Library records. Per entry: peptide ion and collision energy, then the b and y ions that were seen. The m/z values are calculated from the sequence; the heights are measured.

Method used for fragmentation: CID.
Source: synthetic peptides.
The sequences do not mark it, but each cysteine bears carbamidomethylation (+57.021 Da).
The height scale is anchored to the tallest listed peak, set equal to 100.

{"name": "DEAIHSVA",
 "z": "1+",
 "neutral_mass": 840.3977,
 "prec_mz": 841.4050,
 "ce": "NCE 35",
 "peakList": {"752.357": [100, "b7"],"653.289": [86, "b6"],"566.257": [66, "b5"],"413.214": [42, "y4"],"597.336": [14, "y6"],"726.378": [12, "y7"],"526.298": [6, "y5"],"276.155": [4, "y3"],"316.114": [4, "b3"],"429.198": [2, "b4"]}}

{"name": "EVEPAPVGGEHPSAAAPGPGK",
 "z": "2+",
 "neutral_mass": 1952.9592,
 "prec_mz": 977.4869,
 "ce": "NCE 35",
 "peakList": {"798.886": [100, "b17(2+)"],"455.214": [44, "b4"],"714.865": [44, "y16(2+)"],"1499.713": [43, "b16"],"852.457": [39, "y10"],"1428.675": [32, "b15"],"1232.602": [26, "y14"],"1102.516": [18, "b11"],"863.431": [10, "y19(2+)"],"989.516": [10, "y11"],"526.251": [8, "b5"],"755.405": [8, "y9"],"912.966": [7, "y20(2+)"],"1175.580": [6, "y13"],"722.372": [5, "b7"],"1596.765": [5, "b17"],"301.187": [4, "y3"],"1118.559": [4, "y12"],"358.208": [3, "y4"],"597.336": [3, "y7"],"616.805": [3, "y14(2+)"],"668.373": [3, "y8"],"750.360": [3, "b16(2+)"],"904.434": [3, "b20(2+)"],"965.457": [3, "b10"],"1331.670": [3, "y15"],"1357.638": [3, "b14"],"588.294": [2, "y13(2+)"],"827.397": [2, "b18(2+)"],"875.923": [2, "b19(2+)"],"1199.569": [2, "b12"],"1653.787": [2, "b18"],"426.732": [1, "y10(2+)"],"559.783": [1, "y12(2+)"],"623.304": [1, "b6"],"779.393": [1, "b8"],"1286.601": [1, "b13"]}}

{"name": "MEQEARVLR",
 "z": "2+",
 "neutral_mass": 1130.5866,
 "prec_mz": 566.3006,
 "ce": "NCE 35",
 "peakList": {"436.259": [100, "y7(2+)"],"957.482": [49, "b8"],"307.708": [30, "y5(2+)"],"543.373": [20, "y4"],"175.119": [15, "y1"],"387.271": [15, "y3"],"614.410": [12, "y5"],"500.780": [11, "y8(2+)"],"518.192": [11, "b4"],"745.330": [11, "b6"],"844.398": [11, "b7"],"261.090": [8, "b2"],"288.203": [7, "y2"],"389.149": [7, "b3"],"372.230": [5, "y6(2+)"],"743.452": [5, "y6"],"479.245": [4, "b8(2+)"],"589.229": [4, "b5"],"871.511": [4, "y7"],"373.169": [3, "b6(2+)"],"422.703": [3, "b7(2+)"],"272.190": [1, "y4(2+)"]}}

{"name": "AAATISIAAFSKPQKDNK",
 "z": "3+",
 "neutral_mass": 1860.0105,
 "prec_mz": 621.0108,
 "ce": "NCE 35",
 "peakList": {"859.975": [100, "y16(2+)"],"717.391": [79, "y13(2+)"],"824.457": [51, "y15(2+)"],"773.933": [47, "y14(2+)"],"800.938": [37, "b16(2+)"],"673.875": [14, "y12(2+)"],"581.814": [9, "y10(2+)"],"261.156": [8, "y2"],"729.389": [6, "y6"],"895.494": [6, "y17(2+)"],"546.296": [5, "y9(2+)"],"315.166": [4, "b4"],"214.119": [2, "b3"],"365.198": [2, "y6(2+)"],"376.183": [2, "y3"],"428.250": [2, "b5"],"429.246": [2, "y7(2+)"],"515.282": [2, "b6"],"699.404": [2, "b8"],"472.762": [1, "y8(2+)"],"615.348": [1, "b13(2+)"],"857.484": [1, "y7"]}}

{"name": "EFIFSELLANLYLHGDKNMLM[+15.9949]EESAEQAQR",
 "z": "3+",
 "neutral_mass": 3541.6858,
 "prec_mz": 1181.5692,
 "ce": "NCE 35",
 "peakList": {"1282.597": [100, "y22(2+)"],"1339.139": [65, "y23(2+)"],"1503.718": [55, "y26(2+)"],"1247.078": [54, "y21(2+)"],"1577.253": [52, "y27(2+)"],"1051.983": [43, "y18(2+)"],"1395.681": [43, "y24(2+)"],"1133.515": [38, "y19(2+)"],"995.441": [37, "y17(2+)"],"1053.039": [34, "b18(2+)"],"1307.590": [32, "y11"],"1248.619": [30, "b21(2+)"],"1460.202": [30, "y25(2+)"],"1118.559": [29, "b19(2+)"],"926.912": [28, "y16(2+)"],"1047.470": [23, "y9"],"789.385": [22, "y7"],"918.428": [21, "y8"],"996.017": [18, "b17(2+)"],"1164.594": [17, "b10"],"979.513": [15, "b8"],"702.353": [13, "y6"],"1277.678": [13, "b11"],"1438.630": [13, "y12"],"866.429": [12, "b7"],"1553.825": [12, "b13"],"1194.505": [11, "y10"],"1633.795": [11, "y28(2+)"],"502.273": [10, "y4"],"840.888": [10, "y14(2+)"],"1050.551": [10, "b9"],"753.345": [9, "b6"],"1377.661": [9, "b23(2+)"],"1552.673": [9, "y13"],"1690.884": [9, "b14"],"631.316": [8, "y5"],"898.401": [8, "y15(2+)"],"1313.140": [7, "b22(2+)"],"1440.741": [7, "b12"],"1862.932": [7, "b16"],"1680.768": [6, "y14"],"719.819": [5, "y12(2+)"],"1421.177": [5, "b24(2+)"],"1456.696": [5, "b25(2+)"],"1521.217": [5, "b26(2+)"],"1684.794": [5, "b29(2+)"],"459.717": [4, "y8(2+)"],"537.271": [4, "b4"],"931.970": [4, "b16(2+)"],"1620.765": [4, "b28(2+)"],"1852.816": [4, "y16"],"390.202": [3, "b3"],"624.303": [3, "b5"],"874.456": [3, "b15(2+)"],"1991.027": [3, "b17"],"374.215": [2, "y3"],"524.239": [2, "y9(2+)"],"1190.057": [2, "y20(2+)"],"1747.905": [2, "b15"],"1989.875": [2, "y17"],"395.196": [1, "y7(2+)"],"597.756": [1, "y10(2+)"],"1585.246": [1, "b27(2+)"]}}

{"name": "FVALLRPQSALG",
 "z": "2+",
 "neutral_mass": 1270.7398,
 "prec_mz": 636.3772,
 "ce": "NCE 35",
 "peakList": {"598.861": [100, "b11(2+)"],"542.319": [42, "b10(2+)"],"700.450": [19, "b6"],"572.304": [17, "y6"],"1083.631": [15, "b10"],"728.405": [13, "y7"],"841.489": [12, "y8"],"1025.610": [10, "y10"],"544.349": [7, "b5"],"318.181": [4, "b3"],"431.265": [4, "b4"],"954.573": [4, "y9"],"247.144": [3, "b2"],"513.309": [3, "y10(2+)"],"925.562": [3, "b8"],"1012.594": [2, "b9"],"189.123": [1, "y2"],"506.801": [1, "b9(2+)"]}}